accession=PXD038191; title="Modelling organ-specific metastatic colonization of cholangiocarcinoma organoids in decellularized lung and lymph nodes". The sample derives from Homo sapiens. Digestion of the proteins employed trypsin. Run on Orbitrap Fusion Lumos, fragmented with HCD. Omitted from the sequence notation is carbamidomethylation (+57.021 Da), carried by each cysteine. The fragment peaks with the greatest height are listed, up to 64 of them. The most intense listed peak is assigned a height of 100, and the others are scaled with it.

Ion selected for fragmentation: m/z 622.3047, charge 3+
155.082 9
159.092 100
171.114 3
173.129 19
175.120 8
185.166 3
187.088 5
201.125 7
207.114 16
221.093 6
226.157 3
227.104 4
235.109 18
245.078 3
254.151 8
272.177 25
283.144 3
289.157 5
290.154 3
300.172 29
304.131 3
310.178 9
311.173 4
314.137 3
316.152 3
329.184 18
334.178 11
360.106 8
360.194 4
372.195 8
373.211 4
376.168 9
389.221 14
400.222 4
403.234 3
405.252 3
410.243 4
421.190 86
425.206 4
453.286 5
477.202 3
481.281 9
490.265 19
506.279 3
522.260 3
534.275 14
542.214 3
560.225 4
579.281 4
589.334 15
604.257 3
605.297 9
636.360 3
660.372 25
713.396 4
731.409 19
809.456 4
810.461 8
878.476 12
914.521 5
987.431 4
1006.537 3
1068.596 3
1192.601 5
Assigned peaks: 175.120 y1+, 403.234 y3+, 490.265 y4+, 589.334 y5+, 660.372 y6+, 731.409 y7+, 878.476 y8+, 1006.537 y9+, 1192.601 y11+, 201.125 b2+, 316.152 b3+, 560.225 b5+, 987.431 b9+, 713.396 y7-H2O+, 542.214 b5-H2O+, 173.129 a2+, 290.154 int. FAA, 329.184 int. AAVS, 360.106 int. DED, 389.221 int. FAAV
Match: SIDEDIGEQFAAVSLDR
Estimated probability: 0.99
Molecular formula: C79H125N21O31
Calculated mass: 1863.8850 Da
Species: Homo sapiens